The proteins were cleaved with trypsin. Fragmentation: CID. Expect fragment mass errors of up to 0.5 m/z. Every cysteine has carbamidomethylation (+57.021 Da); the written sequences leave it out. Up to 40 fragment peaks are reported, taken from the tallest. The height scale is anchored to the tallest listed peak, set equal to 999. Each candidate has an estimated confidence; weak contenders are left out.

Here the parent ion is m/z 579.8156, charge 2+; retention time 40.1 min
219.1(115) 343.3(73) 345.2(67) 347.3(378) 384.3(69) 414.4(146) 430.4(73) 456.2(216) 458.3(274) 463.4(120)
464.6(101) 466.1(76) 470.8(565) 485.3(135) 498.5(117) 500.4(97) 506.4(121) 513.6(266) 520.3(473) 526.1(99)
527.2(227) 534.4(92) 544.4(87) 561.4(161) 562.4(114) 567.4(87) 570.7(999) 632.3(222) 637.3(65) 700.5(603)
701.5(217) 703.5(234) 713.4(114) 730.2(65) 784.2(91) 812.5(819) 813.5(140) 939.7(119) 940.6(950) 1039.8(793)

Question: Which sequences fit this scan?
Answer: GVDALADAVKVT (confidence 99%)

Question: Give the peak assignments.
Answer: 570.7 (p-H2O++), 940.6 (b10), 812.5 (b9), 1039.8 (b11), 470.8 (b10++), 520.3 (b11++), 347.3 (y3), 703.5 (y7), 527.2 (b6), 632.3 (y6), 456.2 (b5), 813.5 (b9 13C), 219.1 (y2), 713.4 (b8), 500.4 (y5-NH3), 343.3 (b4)